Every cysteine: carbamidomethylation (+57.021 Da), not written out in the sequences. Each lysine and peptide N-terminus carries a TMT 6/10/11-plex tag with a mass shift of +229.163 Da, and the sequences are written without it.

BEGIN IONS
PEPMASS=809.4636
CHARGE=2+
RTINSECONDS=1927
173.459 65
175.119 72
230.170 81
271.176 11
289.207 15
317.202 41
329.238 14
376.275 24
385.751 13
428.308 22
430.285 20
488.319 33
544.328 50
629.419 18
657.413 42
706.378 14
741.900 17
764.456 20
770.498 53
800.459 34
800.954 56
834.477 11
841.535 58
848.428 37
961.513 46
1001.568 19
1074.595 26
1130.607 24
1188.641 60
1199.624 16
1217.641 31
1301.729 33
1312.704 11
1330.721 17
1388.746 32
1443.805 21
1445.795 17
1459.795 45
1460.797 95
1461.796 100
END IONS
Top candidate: SLNLLACESLLR
Confidence: secure
Next best: none in contention
Modifications: only the fixed ones
Elemental formula: C67[13C]4H125N18[15N]O21S
Monoisotopic mass: 1616.9123 Da
Mass error: +0.2 ppm
Intensity explained: 65%
Cleavages seen: 11 of 11
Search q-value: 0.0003
From protein: Tetratricopeptide repeat protein 29 (TTC29, Q8NA56)
Organism: Homo sapiens
Precursor neutral mass: 1616.913 Da
Residues whose order the peaks leave open: none
Peak identities:
- 175.119: y1
- 230.170: intact tag
- 271.176: y2-17
- 289.207: a1
- 317.202: b1
- 430.285: b2
- 488.319: y4
- 544.328: b3
- 629.419: a4
- 657.413: b4
- 770.498: b5
- 800.459: precursor-18(2+)
- 800.954: precursor-17(2+)
- 841.535: b6
- 848.428: y7
- 961.513: y8
- 1001.568: b7
- 1074.595: y9
- 1130.607: b8
- 1188.641: y10
- 1199.624: b9-18
- 1217.641: b9
- 1301.729: y11
- 1312.704: b10-18
- 1330.721: b10
- 1443.805: b11

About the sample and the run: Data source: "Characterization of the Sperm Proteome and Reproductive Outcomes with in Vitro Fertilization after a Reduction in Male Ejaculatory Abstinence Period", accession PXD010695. The sample was sourced from Homo sapiens. The sample: material: sperm from semen; clinical group: normal. Digestion of the proteins employed trypsin. Run on Orbitrap Fusion, fragmented with HCD.